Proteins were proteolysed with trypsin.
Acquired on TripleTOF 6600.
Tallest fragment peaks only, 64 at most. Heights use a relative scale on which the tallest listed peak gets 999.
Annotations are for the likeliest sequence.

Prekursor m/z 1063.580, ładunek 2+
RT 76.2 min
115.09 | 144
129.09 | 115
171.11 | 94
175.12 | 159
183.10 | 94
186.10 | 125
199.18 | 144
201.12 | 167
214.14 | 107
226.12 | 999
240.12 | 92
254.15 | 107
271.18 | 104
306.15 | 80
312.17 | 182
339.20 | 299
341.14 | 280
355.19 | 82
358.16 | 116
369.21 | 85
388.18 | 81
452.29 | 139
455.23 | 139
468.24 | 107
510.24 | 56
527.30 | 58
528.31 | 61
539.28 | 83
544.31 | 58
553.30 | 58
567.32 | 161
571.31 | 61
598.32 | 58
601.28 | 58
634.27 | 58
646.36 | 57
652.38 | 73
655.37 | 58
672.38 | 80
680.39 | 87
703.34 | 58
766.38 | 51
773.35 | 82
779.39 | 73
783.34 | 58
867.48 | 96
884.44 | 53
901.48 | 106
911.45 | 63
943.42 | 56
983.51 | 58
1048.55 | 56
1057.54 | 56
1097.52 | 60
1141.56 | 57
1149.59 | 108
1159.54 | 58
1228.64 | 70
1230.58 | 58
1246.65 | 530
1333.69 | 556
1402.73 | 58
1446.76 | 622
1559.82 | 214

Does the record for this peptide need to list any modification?
No, there is none to report.

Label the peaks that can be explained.
y(1) = 175.12 | y(4) = 544.31 | y(5) = 672.38 | y(7) = 901.48 | y(8) = 1048.55 | y(9) = 1149.59 | y(10) = 1246.65 | y(11) = 1333.69 | y(12) = 1446.76 | y(13) = 1559.82 | b(5) = 567.32 | b(6) = 680.39 | y(2)-NH3 = 271.18 | y(4)-NH3 = 527.30 | y(10)-H2O = 1228.64 | a(2) = 199.18 | DPQ internal = 341.14 | PQIL internal = 452.29 | PTFTQQ internal = 703.34

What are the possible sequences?
LLDPQILSPTFTQQQQLR (99%)

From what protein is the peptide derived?
UPF0182 protein Cgl0786/cg0896 (Cgl0786, Q8NS93), residues 373 to 390.